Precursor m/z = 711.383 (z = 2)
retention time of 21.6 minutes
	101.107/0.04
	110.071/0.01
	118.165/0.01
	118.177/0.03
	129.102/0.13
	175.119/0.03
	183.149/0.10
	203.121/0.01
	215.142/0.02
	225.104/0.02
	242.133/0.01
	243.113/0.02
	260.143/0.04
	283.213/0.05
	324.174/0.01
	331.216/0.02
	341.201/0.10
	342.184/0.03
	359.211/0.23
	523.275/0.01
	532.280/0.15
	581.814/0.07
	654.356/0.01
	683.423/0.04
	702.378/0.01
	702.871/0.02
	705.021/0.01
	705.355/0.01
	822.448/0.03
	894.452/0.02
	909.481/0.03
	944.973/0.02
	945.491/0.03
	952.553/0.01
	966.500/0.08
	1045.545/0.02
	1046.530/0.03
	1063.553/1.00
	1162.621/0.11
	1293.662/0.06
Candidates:
* KMVPGSGSINYLR, probability 99%
Modifications: none
Chemical formula: C62H104N18O18S
Calculated mass: 1420.7497 Da
Explained intensity: 79%
Species: Akkermansia muciniphila
Stretches of unproven order: G7-L12
Fragment matches:
	101.107/0.04 [a_1]
	110.071/0.01 [none]
	118.165/0.01 [none]
	118.177/0.03 [none]
	129.102/0.13 [none]
	175.119/0.03 [y_1]
	183.149/0.10 [none]
	203.121/0.01 [none]
	215.142/0.02 [none]
	225.104/0.02 [none]
	242.133/0.01 [b_2-H2O]
	243.113/0.02 [none]
	260.143/0.04 [b_2]
	283.213/0.05 [none]
	324.174/0.01 [none]
	331.216/0.02 [a_3]
	341.201/0.10 [b_3-H2O]
	342.184/0.03 [b_3-NH3]
	359.211/0.23 [b_3]
	523.275/0.01 [y_10-H2O 2+]
	532.280/0.15 [y_10 2+]
	581.814/0.07 [y_11 2+]
	654.356/0.01 [none]
	683.423/0.04 [none]
	702.378/0.01 [prec-H2O 2+]
	702.871/0.02 [prec-NH3 2+]
	705.021/0.01 [none]
	705.355/0.01 [none]
	822.448/0.03 [y_7]
	894.452/0.02 [none]
	909.481/0.03 [y_8]
	944.973/0.02 [none]
	945.491/0.03 [none]
	952.553/0.01 [none]
	966.500/0.08 [y_9]
	1045.545/0.02 [y_10-H2O]
	1046.530/0.03 [y_10-NH3]
	1063.553/1.00 [y_10]
	1162.621/0.11 [y_11]
	1293.662/0.06 [y_12]

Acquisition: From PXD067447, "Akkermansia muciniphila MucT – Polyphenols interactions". The biological material was derived from Akkermansia muciniphila ATCC BAA-835. Experimental condition: strain: MucT (ATCC BAA-835); material: cells; medium: basal medium; treatment: vehicle control; time: 21 h. Cleavage enzyme: trypsin. The instrument was Orbitrap Exploris 480, and the fragmentation method was HCD.